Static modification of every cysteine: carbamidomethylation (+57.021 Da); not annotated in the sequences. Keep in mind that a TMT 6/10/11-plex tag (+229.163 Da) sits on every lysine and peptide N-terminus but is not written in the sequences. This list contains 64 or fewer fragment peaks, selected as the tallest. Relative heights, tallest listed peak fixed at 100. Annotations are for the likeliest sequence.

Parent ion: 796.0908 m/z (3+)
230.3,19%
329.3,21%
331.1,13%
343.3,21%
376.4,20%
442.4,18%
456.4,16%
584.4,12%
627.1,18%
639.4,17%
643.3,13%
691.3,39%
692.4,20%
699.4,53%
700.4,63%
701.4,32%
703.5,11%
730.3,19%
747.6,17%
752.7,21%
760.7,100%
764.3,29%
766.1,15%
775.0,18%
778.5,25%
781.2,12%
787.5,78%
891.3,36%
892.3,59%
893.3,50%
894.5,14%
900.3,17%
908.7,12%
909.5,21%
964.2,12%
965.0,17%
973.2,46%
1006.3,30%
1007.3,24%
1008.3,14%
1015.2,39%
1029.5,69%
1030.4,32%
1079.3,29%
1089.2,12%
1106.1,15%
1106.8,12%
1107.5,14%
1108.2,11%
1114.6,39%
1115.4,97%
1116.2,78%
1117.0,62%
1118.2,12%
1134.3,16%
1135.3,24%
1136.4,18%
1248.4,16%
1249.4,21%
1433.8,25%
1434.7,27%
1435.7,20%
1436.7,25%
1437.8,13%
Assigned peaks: {"b1": 329.3, "y1": 376.4, "b2": 442.4, "y8²⁺": 627.1, "y9²⁺": 691.3, "b4": 730.3, "y10²⁺": 747.6, "y13-H2O²⁺": 964.2, "y13²⁺": 973.2, "b14²⁺": 1006.3, "y14²⁺": 1029.5}
Likeliest peptide: VIQCYIQYGNEEQRK (confident)
Modifications: only the fixed ones | Elemental formula: C99[13C]8H170N26[15N]2O31S | Explained intensity: 17% | Protein: Pumilio homolog 3 (PUM3, Q15397) | Taxon: Homo sapiens | Measured neutral mass: 2385.251 Da

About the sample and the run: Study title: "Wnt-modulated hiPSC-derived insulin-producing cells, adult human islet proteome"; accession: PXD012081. Sample source (organism): Homo sapiens. The study tests whether modulating Wnt signalling (WNT3A, WNT4, WNT5A, WNT5B, WNT5A plus WNT5B, or the tankyrase inhibitor G007-LK) helps hiPSC-derived stage 7 insulin-producing cells mature toward adult human islets. Cells from three hiPSC lines at stages S6, S7 day 7, S7 day 14 and Wnt-modulated S7 cells, together with pooled adult human islets, were compared by TMT 11-plex global proteomics. Each LC-MS run is one basic-pH fraction of a multiplexed pool, so each run holds all conditions. Sample conditions: run type: fraction series; material: hiPSC-derived pancreatic endocrine cells and adult pancreatic islets (mixed in TMT pool); extract: basic pH reversed-phase peptide fraction. Digestion enzyme: trypsin. Instrument: Orbitrap Fusion (fragmentation by CID). MS2 resolution: low (0.5 m/z tolerance).